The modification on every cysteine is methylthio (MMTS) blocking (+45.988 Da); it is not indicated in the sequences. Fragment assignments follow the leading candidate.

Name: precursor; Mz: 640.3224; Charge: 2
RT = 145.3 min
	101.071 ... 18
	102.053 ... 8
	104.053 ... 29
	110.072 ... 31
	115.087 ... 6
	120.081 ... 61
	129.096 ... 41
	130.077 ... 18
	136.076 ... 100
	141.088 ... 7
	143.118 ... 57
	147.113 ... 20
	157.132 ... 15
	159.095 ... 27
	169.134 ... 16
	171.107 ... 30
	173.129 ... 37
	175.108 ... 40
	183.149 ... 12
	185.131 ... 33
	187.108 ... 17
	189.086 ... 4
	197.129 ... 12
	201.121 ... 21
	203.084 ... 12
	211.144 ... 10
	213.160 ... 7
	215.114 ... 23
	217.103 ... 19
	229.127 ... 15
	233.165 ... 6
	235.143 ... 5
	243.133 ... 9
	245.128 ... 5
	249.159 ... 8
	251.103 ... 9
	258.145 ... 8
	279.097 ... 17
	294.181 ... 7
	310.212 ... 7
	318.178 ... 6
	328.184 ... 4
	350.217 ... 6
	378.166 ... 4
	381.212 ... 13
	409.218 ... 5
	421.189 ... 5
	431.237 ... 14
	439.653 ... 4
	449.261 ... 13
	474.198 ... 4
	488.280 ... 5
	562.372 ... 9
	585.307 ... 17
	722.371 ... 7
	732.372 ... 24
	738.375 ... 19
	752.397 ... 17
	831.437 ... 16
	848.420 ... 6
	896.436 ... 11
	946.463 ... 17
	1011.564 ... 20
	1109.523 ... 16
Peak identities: {"120.081": "Imm-F", "136.076": "Imm-Y", "143.118": "a2+", "147.113": "y1+", "294.181": "y2+", "378.166": "internal VYD", "381.212": "y3+", "585.307": "y5+", "732.372": "y6+", "831.437": "y7+", "946.463": "y8+", "1109.523": "y9+"}
Matches: {"AVYDVFGFSFK": "high, 99%"}
Modifications: none; Calculated mass: 1278.6285 Da; Intensity explained: 32%; Backbone bonds with an ion: 8 of 10; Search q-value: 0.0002; Observed mass: 1278.630 Da

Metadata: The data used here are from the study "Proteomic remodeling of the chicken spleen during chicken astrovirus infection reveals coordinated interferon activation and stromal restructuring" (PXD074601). The sample analysed here came from Gallus gallus. The sample: strain: specific-pathogen-free White Leghorn; material: spleen; time: 4 days post-infection. The peptides come from proteins digested with trypsin. Instrument used: Q Exactive.